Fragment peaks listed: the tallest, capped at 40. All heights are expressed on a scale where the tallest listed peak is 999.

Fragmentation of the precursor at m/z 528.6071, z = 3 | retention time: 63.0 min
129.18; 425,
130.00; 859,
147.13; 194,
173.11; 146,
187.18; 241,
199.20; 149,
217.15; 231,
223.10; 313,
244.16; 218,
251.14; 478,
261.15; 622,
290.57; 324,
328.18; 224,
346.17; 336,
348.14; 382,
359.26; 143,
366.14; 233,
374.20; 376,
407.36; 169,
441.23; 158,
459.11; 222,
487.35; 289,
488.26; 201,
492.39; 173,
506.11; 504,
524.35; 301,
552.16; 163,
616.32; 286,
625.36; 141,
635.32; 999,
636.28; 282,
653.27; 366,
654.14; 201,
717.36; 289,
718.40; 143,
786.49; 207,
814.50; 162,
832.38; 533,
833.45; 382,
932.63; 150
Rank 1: HLDWTVDTELLNK (confidence 99%)
Mods: none
Explained intensity: 43%
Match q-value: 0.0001
Protein match: 26S proteasome non-ATPase regulatory subunit 6 (psmd6.S, Q5XGT1)
Residues: 60-72
Measured neutral mass: 1582.799 Da
Annotated peaks:
| m/z | ion |
|---|---|
| 147.13 | y1 |
| 223.10 | a2 |
| 244.16 | y4^2+ or y2-17 |
| 251.14 | b2 |
| 261.15 | y2 |
| 348.14 | b3-18 |
| 359.26 | y6^2+ |
| 366.14 | b3 |
| 374.20 | y3 |
| 487.35 | y4 |
| 552.16 | b4 |
| 616.32 | y5 |
| 653.27 | b5 |
| 654.14 | b5 isotope |
| 717.36 | y6 |
| 718.40 | y6 isotope |
| 832.38 | y7 |

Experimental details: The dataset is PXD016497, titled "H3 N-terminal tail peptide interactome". This one is from Xenopus laevis. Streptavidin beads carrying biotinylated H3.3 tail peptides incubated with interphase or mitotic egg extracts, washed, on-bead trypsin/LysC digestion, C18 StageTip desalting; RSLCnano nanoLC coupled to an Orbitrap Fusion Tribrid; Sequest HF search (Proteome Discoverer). Experimental condition: material: egg extract; extract: biotinylated H3.3 N-terminal tail peptide pull-down, streptavidin beads. enzyme=trypsin. Fragmentation = HCD. Fragment masses are of low resolution, good to about 0.5 m/z.